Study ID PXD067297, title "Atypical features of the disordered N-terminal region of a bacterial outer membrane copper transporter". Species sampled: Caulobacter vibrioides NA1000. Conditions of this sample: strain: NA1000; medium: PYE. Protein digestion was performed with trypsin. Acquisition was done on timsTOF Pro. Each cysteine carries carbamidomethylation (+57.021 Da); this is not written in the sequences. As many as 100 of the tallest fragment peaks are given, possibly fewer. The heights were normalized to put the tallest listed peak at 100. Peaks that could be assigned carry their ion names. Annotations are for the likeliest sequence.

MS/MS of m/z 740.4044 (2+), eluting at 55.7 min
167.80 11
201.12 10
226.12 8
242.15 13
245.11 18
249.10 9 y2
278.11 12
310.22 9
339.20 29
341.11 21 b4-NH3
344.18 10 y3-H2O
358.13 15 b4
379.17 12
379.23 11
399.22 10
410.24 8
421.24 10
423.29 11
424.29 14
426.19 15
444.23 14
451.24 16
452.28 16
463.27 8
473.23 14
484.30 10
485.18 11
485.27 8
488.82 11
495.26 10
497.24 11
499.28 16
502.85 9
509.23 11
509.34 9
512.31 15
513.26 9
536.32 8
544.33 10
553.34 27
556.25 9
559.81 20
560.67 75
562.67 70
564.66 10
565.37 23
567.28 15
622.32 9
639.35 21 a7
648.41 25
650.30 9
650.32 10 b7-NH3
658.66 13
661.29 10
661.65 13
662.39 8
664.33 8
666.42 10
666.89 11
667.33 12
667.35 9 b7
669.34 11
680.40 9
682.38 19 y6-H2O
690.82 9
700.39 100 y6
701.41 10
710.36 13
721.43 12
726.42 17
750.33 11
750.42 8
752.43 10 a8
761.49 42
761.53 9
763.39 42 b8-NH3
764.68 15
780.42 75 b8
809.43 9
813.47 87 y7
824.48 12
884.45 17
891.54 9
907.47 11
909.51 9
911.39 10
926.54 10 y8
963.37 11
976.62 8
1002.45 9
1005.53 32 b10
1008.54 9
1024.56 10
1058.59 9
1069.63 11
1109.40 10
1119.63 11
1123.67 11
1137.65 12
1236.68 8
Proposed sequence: NGGEPVILPQLLTE (85%)
Modified residues: none
Elemental formula: C66H110N16O22
Intensity explained: 29%
Bonds covered: 6 of 13
Organism: Caulobacter vibrioides
Precursor neutral mass: 1478.794 Da
Peptide ends: one end was not made by the enzyme